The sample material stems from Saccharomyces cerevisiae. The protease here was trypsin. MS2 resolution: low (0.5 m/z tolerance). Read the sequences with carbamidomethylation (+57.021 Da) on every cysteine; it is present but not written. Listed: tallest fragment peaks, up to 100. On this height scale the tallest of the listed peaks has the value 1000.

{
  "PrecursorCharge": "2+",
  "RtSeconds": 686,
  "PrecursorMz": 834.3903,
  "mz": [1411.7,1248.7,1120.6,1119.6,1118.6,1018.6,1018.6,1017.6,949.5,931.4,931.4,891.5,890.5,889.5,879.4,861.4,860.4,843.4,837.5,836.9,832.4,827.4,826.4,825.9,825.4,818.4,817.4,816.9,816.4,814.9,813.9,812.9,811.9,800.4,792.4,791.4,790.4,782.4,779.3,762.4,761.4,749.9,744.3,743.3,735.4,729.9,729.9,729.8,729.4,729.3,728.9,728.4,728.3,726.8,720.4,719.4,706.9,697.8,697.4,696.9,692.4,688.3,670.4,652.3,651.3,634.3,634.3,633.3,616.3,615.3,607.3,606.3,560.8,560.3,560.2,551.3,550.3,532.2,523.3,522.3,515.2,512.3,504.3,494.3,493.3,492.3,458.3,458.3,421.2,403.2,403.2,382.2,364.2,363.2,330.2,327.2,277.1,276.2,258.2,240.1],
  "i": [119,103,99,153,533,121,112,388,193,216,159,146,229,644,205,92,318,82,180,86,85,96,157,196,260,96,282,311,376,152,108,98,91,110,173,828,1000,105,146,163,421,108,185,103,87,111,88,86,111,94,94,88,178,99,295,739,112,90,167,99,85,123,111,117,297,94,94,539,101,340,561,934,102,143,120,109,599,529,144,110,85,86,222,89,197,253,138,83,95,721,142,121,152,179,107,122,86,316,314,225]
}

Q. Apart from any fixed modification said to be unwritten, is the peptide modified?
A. No.

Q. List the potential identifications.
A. EQYETQVALNESEK
Certainty: firm

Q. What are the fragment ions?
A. 240.1 (b2-H2O+) | 258.2 (b2+) | 276.2 (y2+) | 363.2 (y3+) | 403.2 (b3-H2O+) | 421.2 (b3+) | 492.3 (y4+) | 522.3 (a4+) | 532.2 (b4-H2O+) | 550.3 (b4+) | 551.3 (b4+ isotope) | 606.3 (y5+) | 633.3 (b5-H2O+) | 651.3 (b5+) | 652.3 (b5+ isotope) | 719.4 (y6+) | 720.4 (y6+ isotope) | 761.4 (b6-H2O+) | 779.3 (b6+) | 790.4 (y7+) | 825.4 (p-H2O++) | 860.4 (b7-H2O+) | 889.5 (y8+) | 890.5 (y8+ isotope) | 931.4 (b8-H2O+) | 949.5 (b8+) | 1017.6 (y9+) | 1018.6 (y9+ isotope) | 1118.6 (y10+) | 1119.6 (y10+ isotope)

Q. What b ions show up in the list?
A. b2, b3, b4, b5, b6 and b8.

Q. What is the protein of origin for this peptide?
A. Ubiquitin carboxyl-terminal hydrolase 6 (UBP6, P43593), residues 392 to 405.

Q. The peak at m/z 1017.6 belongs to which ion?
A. Identity of m/z 1017.6: y9+ - the last 9 residues (QVALNESEK), charge 1+.